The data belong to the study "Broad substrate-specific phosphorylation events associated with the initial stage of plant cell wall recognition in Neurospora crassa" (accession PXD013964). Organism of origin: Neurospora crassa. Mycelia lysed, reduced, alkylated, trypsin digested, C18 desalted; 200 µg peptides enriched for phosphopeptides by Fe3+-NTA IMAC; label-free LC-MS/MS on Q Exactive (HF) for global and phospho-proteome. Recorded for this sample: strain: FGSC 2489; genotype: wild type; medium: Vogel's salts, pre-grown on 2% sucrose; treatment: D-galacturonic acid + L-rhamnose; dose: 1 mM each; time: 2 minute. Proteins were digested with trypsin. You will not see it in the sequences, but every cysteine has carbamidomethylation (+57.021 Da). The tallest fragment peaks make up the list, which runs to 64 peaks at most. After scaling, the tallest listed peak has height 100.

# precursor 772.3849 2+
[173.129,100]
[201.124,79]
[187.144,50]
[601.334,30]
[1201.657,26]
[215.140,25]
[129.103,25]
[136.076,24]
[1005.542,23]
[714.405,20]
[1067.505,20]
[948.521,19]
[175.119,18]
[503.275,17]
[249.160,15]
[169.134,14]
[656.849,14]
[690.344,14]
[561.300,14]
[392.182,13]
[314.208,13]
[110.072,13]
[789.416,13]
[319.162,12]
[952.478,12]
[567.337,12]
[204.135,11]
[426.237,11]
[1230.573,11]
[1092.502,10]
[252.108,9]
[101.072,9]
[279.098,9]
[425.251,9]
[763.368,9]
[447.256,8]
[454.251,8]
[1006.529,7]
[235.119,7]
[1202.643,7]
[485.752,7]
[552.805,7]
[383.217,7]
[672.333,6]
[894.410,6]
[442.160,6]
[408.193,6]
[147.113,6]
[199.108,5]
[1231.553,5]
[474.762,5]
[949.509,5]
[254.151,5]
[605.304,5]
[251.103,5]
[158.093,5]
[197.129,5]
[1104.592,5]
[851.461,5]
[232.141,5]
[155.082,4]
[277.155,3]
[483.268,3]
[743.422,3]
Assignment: TVLYDYVENKDGK, probability 99%
Modified residues: none
Monoisotopic mass: 1542.7566 Da
Mass error: -0.9 ppm
Intensity explained: 44%
Backbone bonds with an ion: 11 of 12
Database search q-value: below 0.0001
Taxon: Neurospora crassa
Labelled peaks:
129.10  y1-18
136.08  imm. Y
147.11  y1
173.13  a2
201.12  b2
204.14  y2
314.21  b3
319.16  y3
392.18  internal LYD
442.16  internal YDY
447.26  y4
561.30  y5
672.33  y11^2
690.34  y6
789.42  y7
952.48  y8
1067.51  y9
1230.57  y10